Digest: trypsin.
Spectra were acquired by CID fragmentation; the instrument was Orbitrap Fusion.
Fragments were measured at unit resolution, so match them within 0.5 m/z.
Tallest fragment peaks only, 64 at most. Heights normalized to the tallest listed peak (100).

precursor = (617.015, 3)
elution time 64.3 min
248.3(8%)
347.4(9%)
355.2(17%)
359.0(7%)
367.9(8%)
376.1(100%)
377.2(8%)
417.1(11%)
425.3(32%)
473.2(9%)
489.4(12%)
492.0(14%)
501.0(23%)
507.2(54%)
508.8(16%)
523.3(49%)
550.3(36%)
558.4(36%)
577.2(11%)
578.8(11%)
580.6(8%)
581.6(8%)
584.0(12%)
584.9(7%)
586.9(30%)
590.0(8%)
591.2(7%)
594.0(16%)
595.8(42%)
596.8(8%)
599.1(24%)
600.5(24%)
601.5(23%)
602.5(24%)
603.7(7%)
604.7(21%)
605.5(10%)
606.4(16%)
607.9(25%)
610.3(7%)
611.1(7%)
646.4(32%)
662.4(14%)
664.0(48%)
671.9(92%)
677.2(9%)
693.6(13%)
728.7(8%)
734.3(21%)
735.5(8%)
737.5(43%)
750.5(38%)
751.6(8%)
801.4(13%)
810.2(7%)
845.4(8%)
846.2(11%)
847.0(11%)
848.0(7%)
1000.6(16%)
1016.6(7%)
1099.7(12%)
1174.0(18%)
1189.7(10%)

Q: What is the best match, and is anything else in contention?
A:
1) [TMT6plex]-IMATPEQVGK[Acetyl]M[Oxidation]K[TMT6plex] (confidence 98%)

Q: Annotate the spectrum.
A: y2+ 523.3 | b10++ 664.0 | b11++ 737.5 | y4+ 750.5 | b8++ 550.3 | y5++ 425.3 | b4+ 646.4 | y8++ 602.5 | b7++ 501.0 | b7+ 1000.6 | b7-H2O++ 492.0 | y3+ 693.6 | b8+ 1099.7 | y6++ 489.4 | b9++ 578.8 | y3++ 347.4 | y4+ iso1 751.6 | precursor-H2O+++ 611.1

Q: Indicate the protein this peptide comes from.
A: X-ray repair cross-complementing protein 6 (XRCC6, P12956), residues 452 to 463.

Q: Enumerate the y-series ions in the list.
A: y2, y3, y4, y5, y6 and y8.

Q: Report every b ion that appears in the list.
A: b4, b7, b8, b9, b10 and b11.

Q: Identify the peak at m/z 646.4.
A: m/z 646.4 = b4+; the first 4 residues (IMAT), charge 1+.